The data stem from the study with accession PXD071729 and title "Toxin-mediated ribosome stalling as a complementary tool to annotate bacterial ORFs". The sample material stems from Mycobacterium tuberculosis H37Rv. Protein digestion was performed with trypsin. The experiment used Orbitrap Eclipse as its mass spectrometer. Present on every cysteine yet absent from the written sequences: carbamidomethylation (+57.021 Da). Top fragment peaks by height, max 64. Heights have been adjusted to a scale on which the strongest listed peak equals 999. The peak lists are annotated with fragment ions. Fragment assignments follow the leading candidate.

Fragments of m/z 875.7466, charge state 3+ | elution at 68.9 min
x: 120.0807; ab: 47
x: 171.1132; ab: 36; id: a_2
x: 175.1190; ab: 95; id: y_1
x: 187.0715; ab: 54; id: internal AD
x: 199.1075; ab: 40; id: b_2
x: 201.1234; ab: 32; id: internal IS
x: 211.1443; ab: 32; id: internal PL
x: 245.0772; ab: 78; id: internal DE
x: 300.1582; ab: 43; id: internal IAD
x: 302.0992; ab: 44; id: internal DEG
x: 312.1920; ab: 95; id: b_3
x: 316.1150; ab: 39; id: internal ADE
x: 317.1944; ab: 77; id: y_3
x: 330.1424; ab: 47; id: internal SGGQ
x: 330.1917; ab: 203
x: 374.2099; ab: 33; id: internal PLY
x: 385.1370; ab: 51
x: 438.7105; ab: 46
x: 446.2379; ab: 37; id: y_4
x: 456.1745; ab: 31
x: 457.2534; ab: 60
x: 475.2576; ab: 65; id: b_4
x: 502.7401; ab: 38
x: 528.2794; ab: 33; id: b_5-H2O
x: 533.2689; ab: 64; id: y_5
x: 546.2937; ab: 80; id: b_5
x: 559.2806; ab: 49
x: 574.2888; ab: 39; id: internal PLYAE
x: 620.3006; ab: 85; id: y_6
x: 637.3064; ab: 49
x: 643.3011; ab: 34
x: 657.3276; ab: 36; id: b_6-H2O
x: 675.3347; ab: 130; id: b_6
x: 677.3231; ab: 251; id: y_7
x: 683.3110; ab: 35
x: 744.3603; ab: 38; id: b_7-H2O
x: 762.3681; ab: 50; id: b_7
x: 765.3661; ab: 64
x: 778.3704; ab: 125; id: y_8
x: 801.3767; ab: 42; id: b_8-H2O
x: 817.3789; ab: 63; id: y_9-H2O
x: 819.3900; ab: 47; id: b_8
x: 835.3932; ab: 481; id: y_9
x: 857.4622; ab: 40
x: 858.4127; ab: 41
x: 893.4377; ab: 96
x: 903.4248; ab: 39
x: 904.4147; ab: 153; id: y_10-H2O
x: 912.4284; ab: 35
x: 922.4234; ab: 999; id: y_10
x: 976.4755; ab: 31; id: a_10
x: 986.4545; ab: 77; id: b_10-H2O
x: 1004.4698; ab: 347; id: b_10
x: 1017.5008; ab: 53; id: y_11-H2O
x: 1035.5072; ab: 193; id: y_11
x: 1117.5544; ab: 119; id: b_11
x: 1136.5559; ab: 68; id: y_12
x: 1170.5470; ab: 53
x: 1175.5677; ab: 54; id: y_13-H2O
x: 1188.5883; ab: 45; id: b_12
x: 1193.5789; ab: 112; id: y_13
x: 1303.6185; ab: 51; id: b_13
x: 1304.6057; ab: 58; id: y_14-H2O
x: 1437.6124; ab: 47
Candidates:
- TPLYAESGGQIADEGTISGTGSSEAAR (99%)
Formula: C108H173N31O45 | Share of listed intensity explained: 82% | Cleavages seen: 23 of 26 | Source protein: Alanine--tRNA ligase (alaS, P9WFW7) | Neutral mass: 2624.218 Da | Residues the ladder does not order: T1-P2, G9-Q10